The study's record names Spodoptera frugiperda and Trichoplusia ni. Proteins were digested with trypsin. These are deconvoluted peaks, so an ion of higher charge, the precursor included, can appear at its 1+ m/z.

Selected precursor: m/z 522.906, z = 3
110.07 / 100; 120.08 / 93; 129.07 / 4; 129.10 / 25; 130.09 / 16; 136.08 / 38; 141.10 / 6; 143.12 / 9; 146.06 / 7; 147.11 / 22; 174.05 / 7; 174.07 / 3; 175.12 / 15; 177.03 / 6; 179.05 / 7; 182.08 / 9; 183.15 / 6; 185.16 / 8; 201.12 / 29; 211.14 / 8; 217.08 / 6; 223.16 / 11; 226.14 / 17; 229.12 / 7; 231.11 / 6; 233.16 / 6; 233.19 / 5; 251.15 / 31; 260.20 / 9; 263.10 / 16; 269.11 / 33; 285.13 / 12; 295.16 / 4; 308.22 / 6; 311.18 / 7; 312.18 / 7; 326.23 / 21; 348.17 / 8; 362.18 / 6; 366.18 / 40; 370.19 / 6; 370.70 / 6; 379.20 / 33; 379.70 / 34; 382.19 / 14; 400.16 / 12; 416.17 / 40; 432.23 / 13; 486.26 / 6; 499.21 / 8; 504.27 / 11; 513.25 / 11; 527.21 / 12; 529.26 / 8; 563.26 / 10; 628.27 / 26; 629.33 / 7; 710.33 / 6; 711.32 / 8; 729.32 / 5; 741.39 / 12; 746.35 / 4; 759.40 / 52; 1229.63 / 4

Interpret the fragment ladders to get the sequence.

Precursor m/z = 522.906, charge = 3+, neutral mass = 1565.696 Da.

y fragments, read from the C-terminus, starting with one water and one proton (19.018):
y1 182.08: +163.06 = Y
y2 295.16: +113.08 = L/I
y3 432.23: +137.07 = H
y4 563.26: +131.03 = M
y5 710.33: +147.07 = F
What remains between the final y ion and the whole peptide (MH+)? 856.37 = an unread stretch

b ions in order from the N-terminus, measured from a proton (1.007):
b2 229.12: +228.11 = a mass that would fit D + L/I, or E + V, or M + P
b3 366.18: +137.06 = H
b4 513.25: +147.07 = F
b5 628.27: +115.02 = D
b6 729.32: +101.05 = T

From b 729.32, y 710.33 and the neutral mass: 128.06 = Q

Together the steps give <228.11>HFDTQFMHLY, with each open stretch written as its mass. L = Leu or Ile.

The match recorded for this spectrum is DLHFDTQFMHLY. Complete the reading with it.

DL weighs 228.111, for the gap of 228.11.
Peptide mass: 1565.697 Da (calculated).

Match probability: 0.99
Peaks accounted for: 110.07: imm(H), 120.08: imm(F), 136.08: imm(Y), 182.08: y_1, 201.12: a_2, 229.12: b_2, 295.16: y_2, 348.17: b_3-H2O, 366.18: b_3, 382.19: internal-MHL, 400.16: internal-HFD, 416.17: internal-FMH, 432.23: y_3, 513.25: b_4, 529.26: internal-FMHL, 563.26: y_4, 628.27: b_5, 710.33: y_5, 711.32: b_6-H2O, 729.32: b_6